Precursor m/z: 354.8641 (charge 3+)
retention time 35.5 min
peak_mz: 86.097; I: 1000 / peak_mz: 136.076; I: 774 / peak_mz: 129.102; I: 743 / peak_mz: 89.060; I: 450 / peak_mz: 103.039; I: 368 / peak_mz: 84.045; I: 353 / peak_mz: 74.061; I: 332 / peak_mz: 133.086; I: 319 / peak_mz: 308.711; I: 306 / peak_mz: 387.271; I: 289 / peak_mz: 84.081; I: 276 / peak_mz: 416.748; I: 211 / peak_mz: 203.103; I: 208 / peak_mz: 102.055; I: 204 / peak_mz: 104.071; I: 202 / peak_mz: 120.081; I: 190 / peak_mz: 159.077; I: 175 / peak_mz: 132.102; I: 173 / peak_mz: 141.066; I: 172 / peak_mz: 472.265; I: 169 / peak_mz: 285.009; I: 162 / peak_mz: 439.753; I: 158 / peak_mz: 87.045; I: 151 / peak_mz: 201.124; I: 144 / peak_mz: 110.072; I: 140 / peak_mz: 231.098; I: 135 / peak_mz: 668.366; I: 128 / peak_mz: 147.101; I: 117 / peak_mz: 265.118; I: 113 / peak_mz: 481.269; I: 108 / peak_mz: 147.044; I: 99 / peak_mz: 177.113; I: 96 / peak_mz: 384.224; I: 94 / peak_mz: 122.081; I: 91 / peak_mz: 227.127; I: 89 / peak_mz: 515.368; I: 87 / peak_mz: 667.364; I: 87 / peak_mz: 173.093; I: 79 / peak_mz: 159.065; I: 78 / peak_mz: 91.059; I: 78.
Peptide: TETDTKIRV (prob. 0.99)
Modified residues: none
Molecular formula: C44H79N13O17
Bonds covered: 5 of 8
Species: Homo sapiens
Precursor neutral mass: 1061.570 Da
Residues the ladder does not order: T3-D4, I7-V9
Annotated peaks:
74.061	a1
84.045	Imm-E-H2O
84.081	Imm-K-NH3
86.097	Imm-L/I
102.055	Imm-E
203.103	a2
231.098	b2
308.711	y5++
387.271	y3
416.748	y7++
472.265	y8-H2O++
481.269	y8++
515.368	y4

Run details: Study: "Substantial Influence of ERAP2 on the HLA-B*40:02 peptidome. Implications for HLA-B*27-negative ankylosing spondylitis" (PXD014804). Origin (species): Homo sapiens. Conditions of this sample: strain: HMy2.C1R transfected with HLA-B*40:02; material: B lymphoblastoid cells; extract: HLA class I-bound peptides (W6/32 immunoaffinity, acid elution). Digestion: none; peptides measured without protease treatment. Setup: Q Exactive, HCD.